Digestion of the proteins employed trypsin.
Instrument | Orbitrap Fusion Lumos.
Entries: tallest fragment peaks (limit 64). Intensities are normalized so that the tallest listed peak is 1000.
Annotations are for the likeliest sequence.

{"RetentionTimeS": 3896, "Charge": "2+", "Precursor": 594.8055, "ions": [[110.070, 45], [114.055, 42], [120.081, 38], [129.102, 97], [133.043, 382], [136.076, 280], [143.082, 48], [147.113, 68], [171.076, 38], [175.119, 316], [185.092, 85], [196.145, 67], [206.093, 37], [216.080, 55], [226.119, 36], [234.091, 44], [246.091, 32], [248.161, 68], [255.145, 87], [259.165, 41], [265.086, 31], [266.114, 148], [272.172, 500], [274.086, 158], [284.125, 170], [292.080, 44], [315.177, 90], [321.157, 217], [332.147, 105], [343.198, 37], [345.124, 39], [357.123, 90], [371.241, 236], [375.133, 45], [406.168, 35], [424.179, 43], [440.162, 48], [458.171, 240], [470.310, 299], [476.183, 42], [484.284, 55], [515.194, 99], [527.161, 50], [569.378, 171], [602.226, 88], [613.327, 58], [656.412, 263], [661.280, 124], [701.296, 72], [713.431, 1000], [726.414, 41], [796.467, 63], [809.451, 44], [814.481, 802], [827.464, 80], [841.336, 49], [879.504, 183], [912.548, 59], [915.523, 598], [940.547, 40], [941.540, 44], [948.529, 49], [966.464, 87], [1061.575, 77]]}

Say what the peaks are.
175.119 [y1 +R], 272.172 [y2 +P], 371.241 [y3 +V], 470.310 [y4 +V], 569.378 [y5 +V], 656.412 [y6 +S], 713.431 [y7 +G], 814.481 [y8 +T], 915.523 [y9 +T], 114.055 [b1 +(+42.01)-A], 274.086 [b2 +C(+57.02)], 375.133 [b3 +T], 476.183 [b4 +T], 255.145 [y2-17], 796.467 [y8-18], 357.123 [b3-18], 458.171 [b4-18], 515.194 [b5-18], 602.226 [b6-18], 701.296 [b7-18], 246.091 [a2], 343.198 [GSVV internal], 133.043 [imm(C(cam))]

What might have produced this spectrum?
{"(+42.01)-AC(+57.02)TTGSVVVPR": "firm"}

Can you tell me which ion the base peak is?
The signal at m/z 713.431 corresponds to y7, namely the last 7 residues (GSVVVPR), charge 1+.